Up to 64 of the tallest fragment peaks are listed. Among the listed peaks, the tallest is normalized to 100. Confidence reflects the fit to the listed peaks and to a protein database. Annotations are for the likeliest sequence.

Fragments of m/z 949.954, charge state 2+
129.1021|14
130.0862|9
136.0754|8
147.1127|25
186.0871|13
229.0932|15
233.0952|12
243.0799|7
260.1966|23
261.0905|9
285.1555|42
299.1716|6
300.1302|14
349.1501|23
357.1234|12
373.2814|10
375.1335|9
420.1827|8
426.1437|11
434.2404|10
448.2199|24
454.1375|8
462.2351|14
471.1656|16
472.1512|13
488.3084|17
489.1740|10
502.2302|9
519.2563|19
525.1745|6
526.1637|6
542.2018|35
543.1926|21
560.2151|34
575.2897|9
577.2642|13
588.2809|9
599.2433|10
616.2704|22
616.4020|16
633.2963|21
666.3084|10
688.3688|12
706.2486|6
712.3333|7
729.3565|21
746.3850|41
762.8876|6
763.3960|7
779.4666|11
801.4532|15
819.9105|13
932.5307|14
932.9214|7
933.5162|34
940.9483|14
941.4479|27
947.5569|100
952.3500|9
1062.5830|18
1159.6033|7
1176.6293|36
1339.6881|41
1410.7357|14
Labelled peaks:
129.1021 y1-H2O
130.0862 y1-NH3
136.0754 immonium Y
147.1127 y1
186.0871 internal-NA
229.0932 internal-NN
233.0952 a2
243.0799 b2-H2O
260.1966 y2
261.0905 b2
300.1302 internal-NNA
349.1501 internal-NAY
357.1234 b3-H2O
373.2814 y3
375.1335 b3
471.1656 b4-H2O
472.1512 b4-NH3
488.3084 y4
489.1740 b4
542.2018 b5-H2O
543.1926 b5-NH3
560.2151 b5
616.4020 y5
688.3688 internal-PAYKDI
706.2486 b6-NH3
762.8876 y13(2+)
763.3960 y13(2+) 13C
779.4666 y6
819.9105 y14(2+)
940.9483 parent-H2O(2+)
941.4479 parent-NH3(2+)
947.5569 y8
952.3500 b8
1062.5830 y9
1159.6033 y10-NH3
1176.6293 y10
1339.6881 y11
1410.7357 y12
Match: EMNNAYNDPAYKDIIK, probability 99%
Bonds covered: 13 of 15
Protein: Sulfatase (Celly_0444, F0R9F7)
Taxon: Cellulophaga lytica
Precursor neutral mass: 1897.893 Da
Residues the ladder does not order: E1-M2, P9-A10

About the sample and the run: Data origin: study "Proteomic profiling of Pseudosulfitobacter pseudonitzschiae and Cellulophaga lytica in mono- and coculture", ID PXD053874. Species listed for the study: Cellulophaga lytica and Pseudosulfitobacter pseudonitzschiae. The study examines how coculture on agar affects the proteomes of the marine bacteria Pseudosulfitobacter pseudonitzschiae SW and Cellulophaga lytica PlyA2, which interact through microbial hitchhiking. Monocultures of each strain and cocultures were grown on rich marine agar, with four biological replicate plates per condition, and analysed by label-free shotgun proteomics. Sample conditions: material: cells from agar colonies; medium: RMAR agar (1.2% agar). For digestion, trypsin was used. Acquisition: HCD on Orbitrap Exploris 480.